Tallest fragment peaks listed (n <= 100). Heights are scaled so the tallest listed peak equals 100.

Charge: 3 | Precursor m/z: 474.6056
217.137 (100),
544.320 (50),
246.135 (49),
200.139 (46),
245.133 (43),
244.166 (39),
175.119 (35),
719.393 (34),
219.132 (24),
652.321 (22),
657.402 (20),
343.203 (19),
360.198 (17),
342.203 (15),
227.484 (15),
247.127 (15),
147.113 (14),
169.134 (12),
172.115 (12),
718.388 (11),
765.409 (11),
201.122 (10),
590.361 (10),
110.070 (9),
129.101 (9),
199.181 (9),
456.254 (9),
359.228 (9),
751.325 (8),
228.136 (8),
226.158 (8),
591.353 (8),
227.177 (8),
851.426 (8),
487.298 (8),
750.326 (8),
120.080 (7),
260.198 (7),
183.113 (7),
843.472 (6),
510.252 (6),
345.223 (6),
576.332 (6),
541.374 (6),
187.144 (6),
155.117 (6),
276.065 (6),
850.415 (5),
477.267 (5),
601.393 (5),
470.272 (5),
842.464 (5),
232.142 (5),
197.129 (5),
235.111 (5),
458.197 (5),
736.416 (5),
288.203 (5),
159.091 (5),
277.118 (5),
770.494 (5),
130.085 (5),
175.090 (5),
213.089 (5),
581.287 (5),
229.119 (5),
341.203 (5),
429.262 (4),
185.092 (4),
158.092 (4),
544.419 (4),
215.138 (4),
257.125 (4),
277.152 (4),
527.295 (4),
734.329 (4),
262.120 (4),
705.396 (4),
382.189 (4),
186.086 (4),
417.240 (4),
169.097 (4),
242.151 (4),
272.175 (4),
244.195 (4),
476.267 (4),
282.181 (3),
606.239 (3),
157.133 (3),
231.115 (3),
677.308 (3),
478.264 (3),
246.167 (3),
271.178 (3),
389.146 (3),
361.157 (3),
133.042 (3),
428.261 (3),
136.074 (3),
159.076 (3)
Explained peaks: 175.12: y1 +R; 288.20: y2 +L; 487.30: y4 +QA; 544.32: y5 +G; 657.40: y6 +L; 770.49: y7 +L; 245.13: b2 +LM; 382.19: b3 +H; 510.25: b4 +Q; 581.29: b5 +A; 652.32: b6 +A; 765.41: b7 +L; 158.09: y1-NH3; 271.18: y2-NH3; 470.27: y4-NH3; 527.30: y5-NH3; 217.14: a2; 257.13: GQA internal; 110.07: Imm-H
Top hit: LMHQAALLGQALR
Confidence: 99%
PTMs: none
Mass error: -1.6 ppm
Share of listed intensity explained: 34%
Species: Bos taurus

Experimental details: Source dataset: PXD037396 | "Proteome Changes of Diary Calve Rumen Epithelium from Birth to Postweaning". Taxon: Bos taurus. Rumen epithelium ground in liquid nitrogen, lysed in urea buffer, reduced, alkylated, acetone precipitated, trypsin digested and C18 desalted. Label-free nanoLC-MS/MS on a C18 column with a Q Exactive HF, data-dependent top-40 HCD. Sample details: strain: Holstein; material: rumen epithelium. Digestion was done with trypsin. Spectra were acquired by HCD fragmentation; the instrument was Q Exactive HF.